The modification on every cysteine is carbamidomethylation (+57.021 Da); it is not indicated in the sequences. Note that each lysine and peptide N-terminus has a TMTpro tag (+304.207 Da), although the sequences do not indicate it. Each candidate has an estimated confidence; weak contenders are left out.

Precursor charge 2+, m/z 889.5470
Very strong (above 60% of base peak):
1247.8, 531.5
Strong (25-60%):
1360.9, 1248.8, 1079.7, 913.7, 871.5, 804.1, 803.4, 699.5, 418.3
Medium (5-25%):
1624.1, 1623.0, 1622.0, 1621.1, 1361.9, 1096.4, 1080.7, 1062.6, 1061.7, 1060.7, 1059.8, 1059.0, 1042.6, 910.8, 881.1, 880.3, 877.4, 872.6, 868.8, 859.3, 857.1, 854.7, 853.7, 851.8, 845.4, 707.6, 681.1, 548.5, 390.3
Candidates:
1) ILPAPQFGAQK (0.98)
Modifications: only the fixed ones
Formula: C71[13C]14H138N16[15N]4O20
Matched intensity: 51%
From protein: BCAS3 microtubule associated cell migration factor (BCAS3, Q9H6U6)
Location: 128-138
Organism: Homo sapiens
Residues the ladder does not order: P3-A4, P5-Q6, G8-K11
Explained peaks: {"390.3": "a(1)", "418.3": "b(1)", "531.5": "b(2)", "681.1": "y(10)++", "699.5": "b(4)", "707.6": "y(4)", "854.7": "y(5)", "1062.6": "y(7)-NH3", "1079.7": "y(7)", "1080.7": "y(7) M+1", "1247.8": "y(9)", "1248.8": "y(9) M+1", "1360.9": "y(10)", "1361.9": "y(10) M+1"}

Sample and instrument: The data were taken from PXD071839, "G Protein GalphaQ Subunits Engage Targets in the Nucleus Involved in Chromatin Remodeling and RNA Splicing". In terms of species, the sample is from Homo sapiens. The sample: strain: HEK293A; material: cells; extract: streptavidin pulldown of biotinylated proteins; multiplexed conditions: Galphaq(Q209L)-TurboID, Galphaq(wild type)-TurboID, TurboID-CaaX control. Enzyme used for proteolysis: trypsin. Acquisition: CID on Orbitrap Fusion. Fragment tolerance: 0.5 m/z.